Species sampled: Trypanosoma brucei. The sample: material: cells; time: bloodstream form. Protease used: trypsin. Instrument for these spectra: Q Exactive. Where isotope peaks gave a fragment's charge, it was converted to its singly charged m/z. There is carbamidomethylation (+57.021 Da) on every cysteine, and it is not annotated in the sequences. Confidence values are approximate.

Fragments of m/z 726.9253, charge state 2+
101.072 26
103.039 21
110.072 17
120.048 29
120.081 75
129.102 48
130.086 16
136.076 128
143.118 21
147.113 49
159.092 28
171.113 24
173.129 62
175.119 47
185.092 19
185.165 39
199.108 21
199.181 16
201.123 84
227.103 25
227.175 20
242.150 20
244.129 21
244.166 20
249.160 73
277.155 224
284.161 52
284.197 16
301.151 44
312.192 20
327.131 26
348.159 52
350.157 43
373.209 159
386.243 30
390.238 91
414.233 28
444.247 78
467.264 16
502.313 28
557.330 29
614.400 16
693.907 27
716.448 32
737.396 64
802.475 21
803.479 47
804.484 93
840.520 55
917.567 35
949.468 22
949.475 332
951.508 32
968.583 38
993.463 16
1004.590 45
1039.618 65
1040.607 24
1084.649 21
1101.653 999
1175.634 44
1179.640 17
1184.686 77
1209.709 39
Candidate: SGVGLAQLGLLAPEK
Match confidence: 99%
Formula: C65H113N17O20; Matched intensity: 18%; Cleavages seen: 9 of 14; Species: Trypanosoma brucei; Precursor neutral mass: 1451.836 Da; Residues the ladder does not order: S1-V3, L8-L10, P13-E14
Peak identities:
101.072 → imm(Q)
129.102 → y1-18
130.086 → y1-17
147.113 → y1
244.129 → b3
301.151 → b4
373.209 → y3
386.243 → a5
414.233 → b5
444.247 → y4
467.264 → b6-18
557.330 → y5
840.520 → y8
968.583 → y9
1039.618 → y10
1209.709 → y12